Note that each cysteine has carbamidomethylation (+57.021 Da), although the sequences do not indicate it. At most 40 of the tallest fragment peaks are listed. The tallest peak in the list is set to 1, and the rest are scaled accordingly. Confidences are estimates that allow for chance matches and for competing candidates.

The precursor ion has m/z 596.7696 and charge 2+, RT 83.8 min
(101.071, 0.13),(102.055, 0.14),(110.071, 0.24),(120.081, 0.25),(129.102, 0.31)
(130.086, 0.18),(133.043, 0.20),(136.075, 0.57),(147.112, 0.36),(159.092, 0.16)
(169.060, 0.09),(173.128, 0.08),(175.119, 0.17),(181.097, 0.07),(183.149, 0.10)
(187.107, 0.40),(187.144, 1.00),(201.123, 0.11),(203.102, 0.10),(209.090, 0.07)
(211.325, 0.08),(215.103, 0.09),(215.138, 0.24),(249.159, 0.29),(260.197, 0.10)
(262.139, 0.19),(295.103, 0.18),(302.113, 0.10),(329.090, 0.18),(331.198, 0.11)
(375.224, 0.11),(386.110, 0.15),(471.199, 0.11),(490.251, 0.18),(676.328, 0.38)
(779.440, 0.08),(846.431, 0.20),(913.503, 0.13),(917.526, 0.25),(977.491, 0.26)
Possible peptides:
  EGCGIWDIDK 0.99
PTMs: only the fixed ones | Theoretical neutral mass: 1191.5230 Da | Error: +1.4 ppm | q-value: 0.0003 | Measured neutral mass: 1191.525 Da | Order not fixed by the main ion series: E1-C3, G4-I5
Peak assignments: 102.055 is a1+, 129.102 is y1-H2O+, 130.086 is y1-NH3+, 133.043 is imm C(cam), 147.112 is y1+, 159.092 is imm W, 169.060 is b2-H2O+, 262.139 is y2+, 329.090 is b3-H2O+, 375.224 is y3+, 386.110 is b4-H2O+, 490.251 is y4+, 676.328 is y5+, 846.431 is y7+

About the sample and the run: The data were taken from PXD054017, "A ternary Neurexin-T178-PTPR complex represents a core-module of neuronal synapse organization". Species listed for the study: Mus musculus and Rattus norvegicus. Proteins were subjected to digestion with trypsin. Fragment ions were generated by HCD.